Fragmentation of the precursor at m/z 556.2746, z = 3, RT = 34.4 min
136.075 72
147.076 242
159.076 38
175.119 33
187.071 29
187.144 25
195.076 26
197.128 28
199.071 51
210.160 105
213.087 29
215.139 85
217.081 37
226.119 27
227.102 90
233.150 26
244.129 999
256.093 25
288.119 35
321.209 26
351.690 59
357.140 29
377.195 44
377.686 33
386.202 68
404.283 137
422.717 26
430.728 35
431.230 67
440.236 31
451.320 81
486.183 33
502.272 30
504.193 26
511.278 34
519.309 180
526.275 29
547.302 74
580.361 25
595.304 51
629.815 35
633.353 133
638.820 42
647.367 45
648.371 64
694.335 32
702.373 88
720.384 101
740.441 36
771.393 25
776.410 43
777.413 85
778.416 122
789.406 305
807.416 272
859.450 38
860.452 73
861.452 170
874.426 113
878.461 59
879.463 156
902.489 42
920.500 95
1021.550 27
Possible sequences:
- (+304.21)-VDNSSLTGESEPQ (99%)
PTMs: a TMTpro tag on the N-terminus; Calculated mass: 1665.8018 Da; Precursor error: +0.1 ppm; Peptide ends: one end was not made by the enzyme
Peak annotations:
mz,ion
147.076,y1
159.076,internal TG
187.071,internal GE
187.144,internal LT-CO
197.128,internal LT-H2O
199.071,internal ES-H2O
215.139,internal LT
217.081,internal ES
226.119,y2-H2O
227.102,y2-NH3
244.129,y2
288.119,internal TGE
404.283,b1
519.309,b2
633.353,b3
702.373,b4-H2O
720.384,b4
789.406,b5-H2O
807.416,b5
902.489,b6-H2O
920.500,b6
1021.550,b7

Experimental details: The biological material was derived from Mus musculus. Sample details: extract: streptavidin-enriched biotinylated proteins; fraction: fraction 1. The enzyme used for digestion was trypsin. Fragmentation type: HCD.